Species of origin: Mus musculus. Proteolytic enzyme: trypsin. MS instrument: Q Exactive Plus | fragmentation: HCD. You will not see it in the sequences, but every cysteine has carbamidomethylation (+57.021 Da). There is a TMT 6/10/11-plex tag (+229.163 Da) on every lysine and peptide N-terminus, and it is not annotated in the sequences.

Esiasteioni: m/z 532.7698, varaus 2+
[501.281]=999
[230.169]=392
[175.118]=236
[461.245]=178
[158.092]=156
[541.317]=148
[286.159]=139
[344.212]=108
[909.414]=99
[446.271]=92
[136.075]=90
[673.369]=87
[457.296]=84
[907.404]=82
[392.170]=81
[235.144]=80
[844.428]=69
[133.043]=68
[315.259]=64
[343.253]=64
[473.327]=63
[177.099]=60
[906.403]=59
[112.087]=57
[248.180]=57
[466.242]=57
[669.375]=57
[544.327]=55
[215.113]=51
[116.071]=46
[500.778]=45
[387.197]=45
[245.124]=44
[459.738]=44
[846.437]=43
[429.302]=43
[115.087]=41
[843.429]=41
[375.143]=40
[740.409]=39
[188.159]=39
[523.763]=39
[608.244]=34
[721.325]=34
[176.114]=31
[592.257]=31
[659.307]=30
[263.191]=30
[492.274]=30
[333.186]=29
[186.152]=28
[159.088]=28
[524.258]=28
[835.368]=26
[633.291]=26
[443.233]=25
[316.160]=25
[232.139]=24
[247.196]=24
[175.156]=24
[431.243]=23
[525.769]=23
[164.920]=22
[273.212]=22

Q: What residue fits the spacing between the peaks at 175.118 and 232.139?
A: The gap equals 57.021 and corresponds to glycine (G), which has a residue mass of 57.021.

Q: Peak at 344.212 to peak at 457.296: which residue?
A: Spacing 113.084 -> leucine or isoleucine (L/I), residue mass 113.084.

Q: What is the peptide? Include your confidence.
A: NISECGR (very strong)

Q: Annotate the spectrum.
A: 230.169 (cleaved tag), 175.118 (y(1)), 158.092 (y(1)-NH3), 344.212 (b(1)), 673.369 (b(4)), 457.296 (b(2)), 392.170 (y(3)), 133.043 (imm. C(cam)), 112.087 (imm. R-NH3), 544.327 (b(3)), 215.113 (y(2)-NH3), 429.302 (a(2)), 375.143 (y(3)-NH3), 523.763 (prec-H2O^2), 608.244 (y(5)), 721.325 (y(6)), 524.258 (prec-NH3^2), 232.139 (y(2))

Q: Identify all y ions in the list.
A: y1, y2, y3, y5 and y6.